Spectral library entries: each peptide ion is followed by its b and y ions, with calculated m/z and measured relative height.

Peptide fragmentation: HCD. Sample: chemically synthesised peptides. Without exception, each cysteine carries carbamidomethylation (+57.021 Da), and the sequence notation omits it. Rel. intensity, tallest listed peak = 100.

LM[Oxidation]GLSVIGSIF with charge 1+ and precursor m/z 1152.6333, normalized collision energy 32
166.086 <1> [y1],
261.127 <33> [b2],
279.170 <6> [y2],
318.148 <100> [b3],
423.224 <2> [y4],
431.232 <30> [b4],
518.264 <14> [b5],
536.308 <5> [y5],
617.333 <25> [b6],
730.417 <5> [b7],
787.438 <2> [b8],
874.470 <2> [b9]

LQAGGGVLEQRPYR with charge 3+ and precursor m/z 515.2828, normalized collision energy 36
175.119 <11> [y1],
242.150 <22> [b2],
313.187 <2> [b3],
360.201 <16> [y5²⁺],
424.722 <3> [y6²⁺],
435.235 <11> [y3],
481.264 <15> [y7²⁺],
530.799 <2> [y8²⁺],
559.309 <8> [y9²⁺],
587.820 <9> [y10²⁺],
616.331 <43> [y11²⁺],
651.849 <100> [y12²⁺],
715.879 <6> [y13²⁺],
719.395 <4> [y5]

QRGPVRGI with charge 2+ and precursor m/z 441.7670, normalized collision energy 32
132.102 <11> [y1],
189.123 <17> [y2],
271.176 <9> [y5²⁺],
285.167 <14> [b2],
299.687 <6> [y6²⁺],
342.188 <6> [b3],
345.224 <17> [y3],
347.709 <34> [b6²⁺],
376.220 <34> [b7²⁺],
377.738 <6> [y7²⁺],
444.293 <9> [y4],
538.310 <26> [b5],
541.346 <17> [y5],
598.367 <100> [y6]

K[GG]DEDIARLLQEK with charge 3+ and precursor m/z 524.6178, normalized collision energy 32
147.113 <26> [y1],
276.155 <12> [y2],
358.172 <2> [b2],
404.214 <6> [y3],
429.264 <5> [y7²⁺],
471.736 <2> [b7²⁺],
485.806 <38> [y8²⁺],
517.298 <6> [y4],
528.278 <6> [b8²⁺],
543.319 <13> [y9²⁺],
584.820 <2> [b9²⁺],
602.242 <5> [b4],
607.841 <53> [y10²⁺],
630.382 <4> [y5],
648.849 <2> [b10²⁺],
665.354 <100> [y11²⁺],
713.370 <6> [b11²⁺],
857.520 <5> [y7],
970.604 <4> [y8],
1055.548 <5> [b8],
1085.631 <2> [y9],
1214.674 <2> [y10]

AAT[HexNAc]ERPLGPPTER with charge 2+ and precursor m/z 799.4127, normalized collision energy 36
175.119 <91> [y1],
502.262 <5> [y4],
599.315 <22> [y5],
656.336 <11> [y6],
732.352 <43> [b5],
769.420 <4> [y7],
866.473 <100> [y8],
942.489 <4> [b7],
999.511 <37> [b8],
1096.563 <11> [b9],
1423.706 <33> [b12]

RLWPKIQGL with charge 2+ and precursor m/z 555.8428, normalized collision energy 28
132.102 <12> [y1],
189.123 <6> [y2],
270.192 <12> [b2],
317.182 <38> [y3],
397.755 <12> [b6²⁺],
430.266 <12> [y4],
456.272 <100> [b3],
461.785 <44> [b7²⁺],
490.295 <12> [b8²⁺],
553.325 <12> [b4],
655.414 <38> [y6],
681.419 <56> [b5],
794.504 <81> [b6]

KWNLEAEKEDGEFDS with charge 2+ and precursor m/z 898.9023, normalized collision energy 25
221.077 <4> [y2],
315.182 <11> [b2],
368.145 <10> [y3],
429.224 <7> [b3],
542.309 <10> [b4],
554.209 <5> [y5],
622.301 <6> [b10²⁺],
671.351 <15> [b5],
715.333 <22> [b12²⁺],
742.388 <10> [b6],
788.868 <22> [b13²⁺],
798.279 <3> [y7],
834.855 <4> [y14²⁺],
846.381 <100> [b14²⁺],
871.431 <17> [b7],
926.374 <10> [y8],
999.526 <9> [b8],
1055.416 <6> [y9],
1126.453 <14> [y10],
1128.568 <8> [b9],
1243.595 <8> [b10],
1255.496 <11> [y11],
1368.580 <5> [y12],
1429.659 <3> [b12],
1482.623 <8> [y13]

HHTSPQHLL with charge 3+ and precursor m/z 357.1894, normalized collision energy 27
132.102 <20> [y1],
138.066 <14> [b2²⁺],
188.590 <13> [b3²⁺],
245.186 <15> [y2],
275.125 <100> [b2],
304.182 <28> [y5²⁺],
344.662 <7> [b6²⁺],
376.173 <18> [b3],
382.245 <38> [y3],
413.191 <9> [b7²⁺],
463.205 <16> [b4],
510.303 <7> [y4],
607.356 <41> [y5],
688.316 <43> [b6]

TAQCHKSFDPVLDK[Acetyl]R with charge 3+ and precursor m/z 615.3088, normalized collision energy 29
173.092 <17> [b2],
175.119 <5> [y1],
287.171 <3> [y4²⁺],
301.151 <3> [b3],
345.224 <52> [y2],
363.671 <1> [b6²⁺],
385.232 <40> [y6²⁺],
407.187 <6> [b7²⁺],
442.745 <3> [y7²⁺],
460.251 <15> [y3],
461.181 <1> [b4],
480.721 <8> [b8²⁺],
538.235 <70> [b9²⁺],
573.336 <58> [y4],
586.761 <10> [b10²⁺],
598.240 <4> [b5],
623.843 <4> [y10²⁺],
636.296 <13> [b11²⁺],
672.404 <18> [y5],
692.373 <8> [y11²⁺],
726.335 <6> [b6],
750.351 <7> [b13²⁺],
769.457 <100> [y6],
772.388 <13> [y12²⁺],
813.367 <2> [b7],
836.417 <10> [y13²⁺],
871.936 <1> [y14²⁺],
884.484 <9> [y7],
960.436 <4> [b8],
1031.552 <4> [y8],
1075.463 <20> [b9],
1118.584 <5> [y9],
1246.679 <1> [y10]

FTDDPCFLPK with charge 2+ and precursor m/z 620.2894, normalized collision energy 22
147.113 <4> [y1],
244.166 <67> [y2],
249.123 <74> [b2],
357.250 <13> [y3],
364.150 <12> [b3],
381.204 <6> [y6²⁺],
479.177 <45> [b4],
496.231 <2> [y8²⁺],
504.318 <4> [y4],
546.755 <15> [y9²⁺],
576.230 <1> [b5],
664.349 <4> [y5],
736.261 <2> [b6],
761.401 <74> [y6],
876.428 <22> [y7],
883.329 <7> [b7],
991.455 <100> [y8],
996.413 <30> [b8],
1092.503 <20> [y9]